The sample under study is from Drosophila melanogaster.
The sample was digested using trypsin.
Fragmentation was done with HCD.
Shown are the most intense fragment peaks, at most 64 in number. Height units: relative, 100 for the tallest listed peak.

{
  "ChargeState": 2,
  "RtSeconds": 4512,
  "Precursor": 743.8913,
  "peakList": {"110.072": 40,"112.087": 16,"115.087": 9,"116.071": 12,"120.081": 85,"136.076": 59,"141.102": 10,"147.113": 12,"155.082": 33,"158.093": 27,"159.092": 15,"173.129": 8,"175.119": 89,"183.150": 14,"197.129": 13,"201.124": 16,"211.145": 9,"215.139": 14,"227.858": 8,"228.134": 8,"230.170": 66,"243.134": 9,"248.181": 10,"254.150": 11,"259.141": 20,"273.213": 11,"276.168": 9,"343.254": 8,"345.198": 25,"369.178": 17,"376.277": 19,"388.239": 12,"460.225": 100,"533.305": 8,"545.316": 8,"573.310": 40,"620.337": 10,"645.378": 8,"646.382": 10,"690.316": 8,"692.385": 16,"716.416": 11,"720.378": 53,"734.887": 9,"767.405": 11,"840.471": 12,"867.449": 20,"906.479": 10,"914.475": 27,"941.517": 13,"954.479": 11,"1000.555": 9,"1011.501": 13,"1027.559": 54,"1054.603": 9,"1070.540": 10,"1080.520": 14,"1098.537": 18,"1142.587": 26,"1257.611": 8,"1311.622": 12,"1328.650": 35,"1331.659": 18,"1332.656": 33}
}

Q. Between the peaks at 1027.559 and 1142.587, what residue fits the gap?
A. Gap: 115.028 | Match: aspartate (D) | Residue mass: 115.027

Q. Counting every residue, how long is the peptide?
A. It contains 11 residues.

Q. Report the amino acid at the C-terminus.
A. That is arginine (R).

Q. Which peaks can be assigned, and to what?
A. 112.087 is imm(R-NH3) | 120.081 is imm(F) | 158.093 is y_1-NH3 | 173.129 is int SL-CO | 175.119 is y_1 | 197.129 is int LT-H2O | 201.124 is int SL | 215.139 is int LT | 230.170 is cleaved tag | 259.141 is y_2-NH3 | 276.168 is y_2 | 345.198 is b_1 | 460.225 is b_2 | 533.305 is y_5 | 545.316 is a_3 | 573.310 is b_3 | 620.337 is y_6 | 692.385 is a_4 | 720.378 is b_4 | 734.887 is precursor-H2O(2+) | 767.405 is y_7 | 867.449 is b_5 | 914.475 is y_8 | 954.479 is b_6 | 1011.501 is b_7 | 1027.559 is y_9 | 1070.540 is a_8 | 1080.520 is b_8-H2O | 1098.537 is b_8 | 1142.587 is y_10

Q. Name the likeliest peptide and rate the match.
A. [+229.1629]-DDIFFSGSLTR
Match probability: 99%

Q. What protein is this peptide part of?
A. SD10469p (Dmel\CG8468, Q7K1L4), residues 415 to 425.